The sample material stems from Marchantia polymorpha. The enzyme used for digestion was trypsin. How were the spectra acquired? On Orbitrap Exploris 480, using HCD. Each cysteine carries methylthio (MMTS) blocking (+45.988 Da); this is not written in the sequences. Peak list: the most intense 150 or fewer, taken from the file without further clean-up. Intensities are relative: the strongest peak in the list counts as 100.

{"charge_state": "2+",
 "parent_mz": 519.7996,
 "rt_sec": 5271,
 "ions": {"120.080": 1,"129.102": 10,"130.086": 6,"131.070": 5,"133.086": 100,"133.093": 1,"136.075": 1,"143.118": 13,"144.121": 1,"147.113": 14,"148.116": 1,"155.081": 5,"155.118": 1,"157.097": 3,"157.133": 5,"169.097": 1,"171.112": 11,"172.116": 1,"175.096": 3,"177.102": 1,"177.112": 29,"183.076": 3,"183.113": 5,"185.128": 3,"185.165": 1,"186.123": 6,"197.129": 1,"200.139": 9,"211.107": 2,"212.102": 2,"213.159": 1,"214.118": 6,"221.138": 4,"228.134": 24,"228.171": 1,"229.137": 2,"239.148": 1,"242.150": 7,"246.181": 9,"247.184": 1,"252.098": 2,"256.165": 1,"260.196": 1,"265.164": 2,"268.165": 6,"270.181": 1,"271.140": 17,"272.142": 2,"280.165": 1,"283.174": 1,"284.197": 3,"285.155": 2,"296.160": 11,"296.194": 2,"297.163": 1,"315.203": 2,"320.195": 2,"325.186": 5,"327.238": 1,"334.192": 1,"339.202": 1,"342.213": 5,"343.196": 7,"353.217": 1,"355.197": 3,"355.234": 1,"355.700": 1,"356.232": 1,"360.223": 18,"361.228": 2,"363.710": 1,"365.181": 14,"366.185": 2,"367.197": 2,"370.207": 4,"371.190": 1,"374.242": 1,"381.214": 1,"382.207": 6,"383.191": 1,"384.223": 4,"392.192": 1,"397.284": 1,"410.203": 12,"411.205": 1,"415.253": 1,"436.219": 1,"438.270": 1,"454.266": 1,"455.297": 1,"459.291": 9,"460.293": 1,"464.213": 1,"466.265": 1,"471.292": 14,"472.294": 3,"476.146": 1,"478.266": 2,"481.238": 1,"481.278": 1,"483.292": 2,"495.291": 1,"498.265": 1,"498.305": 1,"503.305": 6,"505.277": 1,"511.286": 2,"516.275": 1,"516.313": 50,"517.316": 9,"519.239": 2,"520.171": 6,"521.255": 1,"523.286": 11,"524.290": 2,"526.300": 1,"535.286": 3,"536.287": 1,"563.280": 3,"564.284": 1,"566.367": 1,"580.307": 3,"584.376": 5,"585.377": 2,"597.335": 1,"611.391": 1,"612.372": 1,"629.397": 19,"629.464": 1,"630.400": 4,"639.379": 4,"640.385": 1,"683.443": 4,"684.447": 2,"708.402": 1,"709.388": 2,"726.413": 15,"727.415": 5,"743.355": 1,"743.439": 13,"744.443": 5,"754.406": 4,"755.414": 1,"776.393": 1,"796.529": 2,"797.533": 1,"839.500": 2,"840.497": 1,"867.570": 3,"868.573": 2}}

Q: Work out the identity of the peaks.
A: 147.11 y1 | 246.18 y2 | 360.22 y3 | 459.29 y4 | 516.31 y5 | 629.40 y6 | 315.20 y6 2+ | 743.44 y7 | 183.08 b2 | 296.16 b3 | 410.20 b4 | 523.29 b5 | 580.31 b6 | 129.10 y1-H2O | 130.09 y1-NH3 | 228.17 y2-H2O | 342.21 y3-H2O | 343.20 y3-NH3 | 612.37 y6-NH3 | 726.41 y7-NH3 | 363.71 y7-NH3 2+ | 839.50 y8-NH3 | 392.19 b4-H2O | 505.28 b5-H2O | 563.28 b6-NH3 | 776.39 b8-NH3 | 155.08 a2 | 268.17 a3 | 382.21 a4 | 495.29 a5 | 511.29 p-NH3 2+ | 270.18 int LGV | 271.14 int GVN | 285.16 int NLG | 370.21 int GVNV | 384.22 int NLGV | 148.12 y1 isotope | 247.18 y2 isotope | 272.14 int GVN isotope | 297.16 b3 isotope | 361.23 y3 isotope | 411.21 b4 isotope | 460.29 y4 isotope | 517.32 y5 isotope | 524.29 b5 isotope | 564.28 b6-NH3 isotope | 630.40 y6 isotope | 727.42 y7-NH3 isotope | 744.44 y7 isotope | 840.50 y8-NH3 isotope

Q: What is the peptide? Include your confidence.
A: [Gln->pyro-Glu]-QALNLGVNVK (prob. 99%)
Looks chimeric with: AVALVLPNLK [z=2] - 171.11 b2 | 242.15 b3 | 260.20 y2 | 355.23 b4 | 374.24 y3 | 471.29 y4 | 584.38 y5 | 683.44 y6 | 796.53 y7 | 867.57 y8